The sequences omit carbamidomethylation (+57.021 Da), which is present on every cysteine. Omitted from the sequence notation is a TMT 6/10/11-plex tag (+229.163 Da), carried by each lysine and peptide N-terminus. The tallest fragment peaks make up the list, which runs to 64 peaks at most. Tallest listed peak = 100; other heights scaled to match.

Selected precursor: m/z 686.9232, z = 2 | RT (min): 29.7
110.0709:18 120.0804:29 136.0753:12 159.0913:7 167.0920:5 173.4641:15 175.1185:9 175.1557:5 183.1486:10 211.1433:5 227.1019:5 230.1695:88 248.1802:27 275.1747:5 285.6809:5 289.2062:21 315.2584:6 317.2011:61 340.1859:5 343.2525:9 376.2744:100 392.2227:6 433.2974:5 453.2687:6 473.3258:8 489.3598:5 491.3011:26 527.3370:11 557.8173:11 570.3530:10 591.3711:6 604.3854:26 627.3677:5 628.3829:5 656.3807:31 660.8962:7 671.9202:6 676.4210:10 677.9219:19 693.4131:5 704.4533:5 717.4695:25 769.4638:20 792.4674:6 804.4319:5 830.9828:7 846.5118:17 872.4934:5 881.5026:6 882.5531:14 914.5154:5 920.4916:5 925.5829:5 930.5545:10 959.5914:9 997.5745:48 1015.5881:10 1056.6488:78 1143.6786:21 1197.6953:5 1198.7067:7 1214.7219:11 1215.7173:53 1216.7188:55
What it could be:
#1 SPLELLDK - 0.99
Molecular formula: C57[13C]8H111N11[15N]2O18
Monoisotopic mass: 1371.8379 Da
Matched intensity: 58%
Bonds covered: 7 of 7
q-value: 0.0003
Source protein: MGS207 protein (CTHT_0003080, G0RZI5)
Location: 217-224
Precursor neutral mass: 1371.832 Da
Order not shown by the fragments: none
Fragment assignments:
  376.27 y1 +K
  491.30 y2 +D
  604.39 y3 +L
  717.47 y4 +L
  846.51 y5 +E
  959.59 y6 +L
  1056.65 y7 +P
  317.20 b1 +S
  527.34 b3 +PL
  656.38 b4 +E
  769.46 b5 +L
  882.55 b6 +L
  997.57 b7 +D
  289.21 a1
  628.38 a4
  677.92 p-18^2+
  183.15 int. PL-28
  211.14 int. PL
  340.19 int. PLE
  453.27 int. PLEL
  230.17 tag ion

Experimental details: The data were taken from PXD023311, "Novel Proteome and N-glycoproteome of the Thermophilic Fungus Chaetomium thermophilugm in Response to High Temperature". Derived from Thermochaetoides thermophila. Experimental condition: strain: CGMCC 3.17990; material: mycelium; medium: CCM medium; time: 3 days growth; temperature: 30, 50 and 55 °C mixed in one TMT set; fraction: 7. The protease here was trypsin. Mass spectrometer Q Exactive Plus, fragmentation HCD.